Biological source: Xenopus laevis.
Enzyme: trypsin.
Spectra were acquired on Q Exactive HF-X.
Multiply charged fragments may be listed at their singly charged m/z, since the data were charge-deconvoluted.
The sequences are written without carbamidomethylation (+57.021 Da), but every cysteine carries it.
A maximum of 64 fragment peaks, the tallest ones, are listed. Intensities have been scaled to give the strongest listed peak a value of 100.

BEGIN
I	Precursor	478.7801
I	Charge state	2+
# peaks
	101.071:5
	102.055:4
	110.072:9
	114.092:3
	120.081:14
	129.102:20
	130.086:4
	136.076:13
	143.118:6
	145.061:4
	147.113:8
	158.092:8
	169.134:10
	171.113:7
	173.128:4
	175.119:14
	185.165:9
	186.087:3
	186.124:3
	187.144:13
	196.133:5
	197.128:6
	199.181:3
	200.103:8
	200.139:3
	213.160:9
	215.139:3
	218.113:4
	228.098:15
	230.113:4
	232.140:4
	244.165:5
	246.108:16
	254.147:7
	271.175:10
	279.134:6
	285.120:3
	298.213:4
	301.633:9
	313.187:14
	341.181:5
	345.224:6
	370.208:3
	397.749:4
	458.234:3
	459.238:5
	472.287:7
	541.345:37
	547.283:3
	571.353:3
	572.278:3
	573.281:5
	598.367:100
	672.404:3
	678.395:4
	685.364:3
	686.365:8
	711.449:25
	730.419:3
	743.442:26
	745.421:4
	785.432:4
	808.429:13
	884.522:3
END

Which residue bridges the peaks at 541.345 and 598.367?
The gap equals 57.022 and corresponds to glycine (G), which has a residue mass of 57.021.

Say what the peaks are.
| m/z | ion |
|---|---|
| 175.12 | y1+ +R |
| 345.22 | y3+ +GL |
| 541.35 | y5+ +PV |
| 271.18 | y5++ |
| 598.37 | y6+ +G |
| 711.45 | y7+ +I |
| 145.06 | b2+ +SG |
| 246.11 | b3+ +T |
| 158.09 | y1-NH3+ |
| 397.75 | y8-H2O++ |
| 228.10 | b3-H2O+ |
| 341.18 | b4-H2O+ |
| 218.11 | a3+ |
| 143.12 | internal-IG-CO |
| 169.13 | internal-PV-CO |
| 171.11 | internal-IG |
| 187.14 | internal-TI-CO |
| 197.13 | internal-PV |
| 215.14 | internal-TI |
| 254.15 | internal-GPV |

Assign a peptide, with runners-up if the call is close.
SGTIGPVGLR
Estimated confidence: 99%

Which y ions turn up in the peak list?
y1, y3, y5, y6 and y7.

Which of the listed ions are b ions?
b2 and b3.

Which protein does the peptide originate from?
Collagen type I alpha 2 L homeolog isoform X1 (col1a2.L, A0A1L8FVR5), residues 1066 to 1075.

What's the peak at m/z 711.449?
For m/z 711.449, the assignment is y7+: the last 7 residues (IGPVGLR), charge 1+.